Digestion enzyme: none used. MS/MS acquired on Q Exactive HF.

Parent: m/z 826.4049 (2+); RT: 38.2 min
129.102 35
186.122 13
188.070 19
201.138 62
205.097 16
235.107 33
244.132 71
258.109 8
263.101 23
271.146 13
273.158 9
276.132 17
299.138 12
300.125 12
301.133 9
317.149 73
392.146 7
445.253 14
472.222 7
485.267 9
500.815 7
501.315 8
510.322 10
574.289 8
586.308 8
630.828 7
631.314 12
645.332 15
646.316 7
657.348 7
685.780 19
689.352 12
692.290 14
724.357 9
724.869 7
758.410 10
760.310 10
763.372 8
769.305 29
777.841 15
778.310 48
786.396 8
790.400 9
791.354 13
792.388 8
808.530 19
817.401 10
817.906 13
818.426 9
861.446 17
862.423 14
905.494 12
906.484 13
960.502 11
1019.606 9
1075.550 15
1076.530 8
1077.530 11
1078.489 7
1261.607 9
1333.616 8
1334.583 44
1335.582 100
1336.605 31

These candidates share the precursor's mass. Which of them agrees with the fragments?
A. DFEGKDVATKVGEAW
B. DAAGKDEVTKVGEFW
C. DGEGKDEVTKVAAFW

DFEGKDVATKVGEAW, labeled A.

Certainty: 0.99
What each peak is: y1 205.097, a2 235.107, b2 263.101, y2 276.132, b3 392.146, y12++ 630.828, y6 689.352, b6 692.290, b14++ 724.357, y7 790.400, b7 791.354, precursor-H2O++ 817.401, precursor-H2O++ M+1 817.906, y8 861.446, y9 960.502, y10 1075.550